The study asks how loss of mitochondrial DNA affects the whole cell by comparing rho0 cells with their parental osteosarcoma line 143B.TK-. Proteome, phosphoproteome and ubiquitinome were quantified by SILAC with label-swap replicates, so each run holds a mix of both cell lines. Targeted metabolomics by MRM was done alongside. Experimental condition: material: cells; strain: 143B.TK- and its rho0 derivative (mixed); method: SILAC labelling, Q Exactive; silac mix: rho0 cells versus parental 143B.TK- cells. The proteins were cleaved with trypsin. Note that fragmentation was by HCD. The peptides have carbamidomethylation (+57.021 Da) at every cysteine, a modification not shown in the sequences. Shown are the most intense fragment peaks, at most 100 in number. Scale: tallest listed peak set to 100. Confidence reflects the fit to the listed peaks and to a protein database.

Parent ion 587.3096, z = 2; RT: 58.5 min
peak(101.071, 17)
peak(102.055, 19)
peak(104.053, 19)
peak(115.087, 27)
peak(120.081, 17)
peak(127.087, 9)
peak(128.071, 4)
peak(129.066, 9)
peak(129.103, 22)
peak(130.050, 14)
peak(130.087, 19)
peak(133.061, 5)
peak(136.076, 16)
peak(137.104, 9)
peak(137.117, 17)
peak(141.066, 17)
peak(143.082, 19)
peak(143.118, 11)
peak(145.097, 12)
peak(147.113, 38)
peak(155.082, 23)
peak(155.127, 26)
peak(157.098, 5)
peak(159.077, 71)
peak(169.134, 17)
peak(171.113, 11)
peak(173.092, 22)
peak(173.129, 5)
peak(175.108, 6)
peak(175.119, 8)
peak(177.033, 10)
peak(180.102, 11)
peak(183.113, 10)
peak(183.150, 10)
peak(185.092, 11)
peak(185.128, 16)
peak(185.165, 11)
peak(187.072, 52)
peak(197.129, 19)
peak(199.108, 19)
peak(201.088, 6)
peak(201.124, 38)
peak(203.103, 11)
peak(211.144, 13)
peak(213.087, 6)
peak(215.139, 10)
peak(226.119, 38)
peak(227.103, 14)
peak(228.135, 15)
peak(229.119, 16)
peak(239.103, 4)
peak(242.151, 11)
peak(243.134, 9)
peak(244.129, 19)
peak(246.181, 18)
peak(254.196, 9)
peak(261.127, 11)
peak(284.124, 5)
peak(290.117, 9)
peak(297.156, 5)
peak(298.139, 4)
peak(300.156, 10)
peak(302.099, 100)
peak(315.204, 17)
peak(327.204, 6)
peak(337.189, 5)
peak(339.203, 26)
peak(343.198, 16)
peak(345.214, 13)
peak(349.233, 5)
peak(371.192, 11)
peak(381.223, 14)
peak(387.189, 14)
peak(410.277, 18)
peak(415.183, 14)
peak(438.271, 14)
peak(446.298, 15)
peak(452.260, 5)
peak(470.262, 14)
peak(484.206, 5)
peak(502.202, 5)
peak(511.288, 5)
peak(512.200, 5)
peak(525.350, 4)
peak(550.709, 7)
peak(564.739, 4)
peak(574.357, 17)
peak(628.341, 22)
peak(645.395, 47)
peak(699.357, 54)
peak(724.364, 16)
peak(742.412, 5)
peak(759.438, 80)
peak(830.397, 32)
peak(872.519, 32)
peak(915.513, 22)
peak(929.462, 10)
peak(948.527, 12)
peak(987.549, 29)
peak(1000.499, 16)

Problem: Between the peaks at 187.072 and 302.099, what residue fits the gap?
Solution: Taking the difference yields 115.027, in agreement with aspartate (D), residue mass 115.027.

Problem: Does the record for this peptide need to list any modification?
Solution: Yes, record deamidation on N1.

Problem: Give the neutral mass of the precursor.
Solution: 1172.605 Da [(m/z − 1.00728) × 2].

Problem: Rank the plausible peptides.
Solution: N[Deamidated]ADLNAQTVVK 0.99

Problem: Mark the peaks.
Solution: {"147.113": "y1", "246.181": "y2", "446.298": "y4", "574.357": "y5", "645.395": "y6", "759.438": "y7", "872.519": "y8", "987.549": "y9", "187.072": "b2", "302.099": "b3", "415.183": "b4", "129.103": "y1-H2O", "130.087": "y1-NH3", "742.412": "y7-NH3", "512.200": "b5-NH3", "159.077": "a2", "387.189": "a4", "300.156": "int(ADL)", "101.071": "Imm-Q"}

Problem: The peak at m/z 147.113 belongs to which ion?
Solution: At m/z 147.113: y1, corresponding to the last residue (K), charge 1+.

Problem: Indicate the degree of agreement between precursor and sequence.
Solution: A theoretical m/z of 587.3091 puts the error at +0.8 ppm.

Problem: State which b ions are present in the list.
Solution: b2, b3 and b4.

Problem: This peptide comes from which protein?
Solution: Protein PRRC2C (PRRC2C, Q9Y520), residues 1516 to 1526.